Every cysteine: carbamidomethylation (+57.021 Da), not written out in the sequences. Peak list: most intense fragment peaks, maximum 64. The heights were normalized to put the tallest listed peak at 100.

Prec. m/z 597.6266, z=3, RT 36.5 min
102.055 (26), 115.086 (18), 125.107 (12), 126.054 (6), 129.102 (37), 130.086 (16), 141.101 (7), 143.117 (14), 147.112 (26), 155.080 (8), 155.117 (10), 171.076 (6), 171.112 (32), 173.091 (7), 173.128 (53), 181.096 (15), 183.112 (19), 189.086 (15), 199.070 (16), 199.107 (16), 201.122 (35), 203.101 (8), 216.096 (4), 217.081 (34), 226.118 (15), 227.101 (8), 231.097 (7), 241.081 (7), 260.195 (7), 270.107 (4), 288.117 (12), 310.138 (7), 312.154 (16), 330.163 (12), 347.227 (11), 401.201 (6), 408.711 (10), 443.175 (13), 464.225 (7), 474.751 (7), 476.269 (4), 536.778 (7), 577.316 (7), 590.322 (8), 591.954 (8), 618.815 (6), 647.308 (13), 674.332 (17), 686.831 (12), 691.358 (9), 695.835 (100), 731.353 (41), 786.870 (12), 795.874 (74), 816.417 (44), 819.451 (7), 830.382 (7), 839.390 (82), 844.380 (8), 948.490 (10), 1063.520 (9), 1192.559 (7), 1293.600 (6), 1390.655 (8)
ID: LSEAPTEDEKNTESLK
Match probability: 99%
Next best: -
Mass error: -0.1 ppm; Backbone bonds with an ion: 15 of 15; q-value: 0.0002; Protein: Bm10410 (Bm10410, A0A0K0IN56); Location: 201-216; Species: Brugia malayi
Interpreted peaks:
102.055 26 immonium E
115.086 18 n/a
125.107 12 n/a
126.054 6 n/a
129.102 37 y1-H2O
130.086 16 y1-NH3
141.101 7 n/a
143.117 14 n/a
147.112 26 y1
155.080 8 n/a
155.117 10 n/a
171.076 6 n/a
171.112 32 int PT-CO
173.091 7 n/a
173.128 53 a2
181.096 15 int PT-H2O
183.112 19 b2-H2O
189.086 15 int SE-CO
199.070 16 int SE-H2O
199.107 16 int PT
201.122 35 b2
203.101 8 int TE-CO
216.096 4 int NT
217.081 34 int SE
226.118 15 n/a
227.101 8 n/a
231.097 7 int TE
241.081 7 n/a
260.195 7 y2
270.107 4 int SEA-H2O
288.117 12 int SEA
310.138 7 n/a
312.154 16 b3-H2O
330.163 12 b3
347.227 11 y3
401.201 6 b4
408.711 10 n/a
443.175 13 int PTED
464.225 7 n/a
474.751 7 y8++
476.269 4 y4
536.778 7 n/a
577.316 7 y5
590.322 8 n/a
591.954 8 n/a
618.815 6 n/a
647.308 13 y11++
674.332 17 y6-NH3
686.831 12 y12-H2O++
691.358 9 y6
695.835 100 y12++
731.353 41 y13++
786.870 12 y14-H2O++
795.874 74 y14++
816.417 44 n/a
819.451 7 y7
830.382 7 y15-H2O++
839.390 82 y15++
844.380 8 n/a
948.490 10 y8
1063.520 9 y9
1192.559 7 y10
1293.600 6 y11
1390.655 8 y12

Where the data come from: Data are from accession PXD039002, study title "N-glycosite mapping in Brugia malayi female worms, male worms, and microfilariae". Taxonomy: Brugia malayi. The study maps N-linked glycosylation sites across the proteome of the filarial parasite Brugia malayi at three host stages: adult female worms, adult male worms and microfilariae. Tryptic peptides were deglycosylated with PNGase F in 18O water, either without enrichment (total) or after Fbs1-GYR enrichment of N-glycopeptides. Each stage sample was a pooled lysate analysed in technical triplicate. The enzyme used for digestion was trypsin. Instrument and fragmentation method: Q Exactive, HCD.